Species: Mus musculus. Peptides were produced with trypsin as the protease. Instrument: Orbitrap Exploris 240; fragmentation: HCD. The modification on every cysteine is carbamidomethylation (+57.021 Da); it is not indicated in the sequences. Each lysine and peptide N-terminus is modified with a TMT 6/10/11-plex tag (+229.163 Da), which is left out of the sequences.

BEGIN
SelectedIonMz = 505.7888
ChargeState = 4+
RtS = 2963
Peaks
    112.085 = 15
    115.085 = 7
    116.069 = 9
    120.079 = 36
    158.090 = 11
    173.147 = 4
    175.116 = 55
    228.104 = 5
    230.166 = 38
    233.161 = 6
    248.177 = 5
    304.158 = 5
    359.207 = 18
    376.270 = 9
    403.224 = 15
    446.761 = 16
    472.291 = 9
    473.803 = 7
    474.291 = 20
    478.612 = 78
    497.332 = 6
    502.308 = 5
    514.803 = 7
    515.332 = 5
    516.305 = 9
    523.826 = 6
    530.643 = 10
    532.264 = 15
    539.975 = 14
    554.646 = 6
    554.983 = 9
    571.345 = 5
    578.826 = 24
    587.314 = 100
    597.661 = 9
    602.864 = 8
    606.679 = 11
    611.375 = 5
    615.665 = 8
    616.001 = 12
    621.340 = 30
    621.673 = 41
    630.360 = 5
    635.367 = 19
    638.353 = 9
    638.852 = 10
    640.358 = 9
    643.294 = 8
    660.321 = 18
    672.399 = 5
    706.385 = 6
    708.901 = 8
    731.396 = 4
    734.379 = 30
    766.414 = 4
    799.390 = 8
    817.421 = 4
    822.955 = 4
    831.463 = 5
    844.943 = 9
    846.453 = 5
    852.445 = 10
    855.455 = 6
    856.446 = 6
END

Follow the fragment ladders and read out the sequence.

The precursor at m/z 505.7888, charge 4+, has a neutral mass of 2019.126 Da.

y ladder (C-terminus first), start = water + proton (19.018):
y1 175.116: +156.098 = R
y2 304.158: +129.042 = E
y3 403.224: +99.066 = V
y4 532.264: +129.040 = E
y5 660.321: +128.057 = Q
From the last y ion to the whole peptide (MH+): 1359.81 = an unread stretch

b-ion series, N-terminus onward, starting at 1.007 (a proton):
b1 359.207: +358.200 = E with the terminal +229.16
b2 472.291: +113.084 = L/I
b3 587.314: +115.023 = D
b4 734.379: +147.065 = F

From b 734.379, y 660.321 and the neutral mass: 626.44 = an unread stretch

From these steps alone: ELDF<626.44>QEVER. Mass does not tell L from I, so L stands for either.

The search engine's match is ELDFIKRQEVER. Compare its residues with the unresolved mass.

626.44 Da is IK[TMT6plex]R, whose residues add up to 626.443.
Total: 2019.152 Da calculated, 2019.126 Da from the precursor.

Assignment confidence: 99%
Matched peaks: Imm-R-NH3 112.085, Imm-F 120.079, y1-NH3 158.090, y1 175.116, intact tag 230.166, y2 304.158, b1 359.207, y3 403.224, b2 472.291, y9+++ 478.612, y4 532.264, b9+++ 539.975, y11+++ 554.646, y11+++ isotope 554.983, y7-NH3++ 578.826, b3 587.314, b6++ 602.864, y8-NH3++ 635.367, y5-NH3 643.294, y5 660.321, b7-NH3++ 672.399, a4 706.385, y9-NH3++ 708.901, b4 734.379, y10-NH3++ 766.414, y6-NH3 799.390, y11-NH3++ 822.955, y11++ 831.463